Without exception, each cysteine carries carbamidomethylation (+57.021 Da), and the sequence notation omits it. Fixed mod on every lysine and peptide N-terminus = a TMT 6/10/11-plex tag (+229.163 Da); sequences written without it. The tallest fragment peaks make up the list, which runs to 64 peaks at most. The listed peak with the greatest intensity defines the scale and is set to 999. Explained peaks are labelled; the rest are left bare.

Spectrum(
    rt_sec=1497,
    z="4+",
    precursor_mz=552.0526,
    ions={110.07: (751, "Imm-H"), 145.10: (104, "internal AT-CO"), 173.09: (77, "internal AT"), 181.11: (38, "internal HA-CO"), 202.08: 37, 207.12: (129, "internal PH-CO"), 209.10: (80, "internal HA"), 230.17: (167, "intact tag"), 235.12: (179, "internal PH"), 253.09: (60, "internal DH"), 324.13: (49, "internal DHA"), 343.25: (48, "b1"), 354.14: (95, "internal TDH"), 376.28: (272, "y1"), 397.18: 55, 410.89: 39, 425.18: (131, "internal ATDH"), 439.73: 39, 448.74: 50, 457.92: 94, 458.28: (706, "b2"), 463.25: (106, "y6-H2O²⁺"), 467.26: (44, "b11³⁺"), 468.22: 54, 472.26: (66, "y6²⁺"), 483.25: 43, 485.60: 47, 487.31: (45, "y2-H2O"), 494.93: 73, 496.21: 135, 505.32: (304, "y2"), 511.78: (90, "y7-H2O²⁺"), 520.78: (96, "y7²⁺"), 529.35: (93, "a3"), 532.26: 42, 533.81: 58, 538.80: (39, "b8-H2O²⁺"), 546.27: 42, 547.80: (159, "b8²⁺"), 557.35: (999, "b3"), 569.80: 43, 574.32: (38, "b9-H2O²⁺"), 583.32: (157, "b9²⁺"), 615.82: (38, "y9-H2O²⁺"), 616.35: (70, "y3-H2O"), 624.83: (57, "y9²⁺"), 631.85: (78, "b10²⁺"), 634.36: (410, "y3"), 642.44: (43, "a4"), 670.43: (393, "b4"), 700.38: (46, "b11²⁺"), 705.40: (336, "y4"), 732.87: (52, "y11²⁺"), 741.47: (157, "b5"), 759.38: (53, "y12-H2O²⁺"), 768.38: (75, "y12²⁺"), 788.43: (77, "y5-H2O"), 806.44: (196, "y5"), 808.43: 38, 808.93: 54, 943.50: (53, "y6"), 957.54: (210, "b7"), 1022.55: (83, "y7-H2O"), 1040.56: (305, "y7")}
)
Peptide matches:
1. IDVIATDHAPHTAEEK (prob. 0.99)
Error: -1.4 ppm
Share of listed intensity explained: 89%
Bonds covered: 14 of 15
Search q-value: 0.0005
Precursor neutral mass: 2204.181 Da
Residues whose order the peaks leave open: T6-D7

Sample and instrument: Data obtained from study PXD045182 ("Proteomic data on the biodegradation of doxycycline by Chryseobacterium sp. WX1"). The sample derives from Chryseobacterium sp. P567. Enzyme: trypsin. The peptide ions were fragmented by HCD; the mass spectrometer was Orbitrap Exploris 480.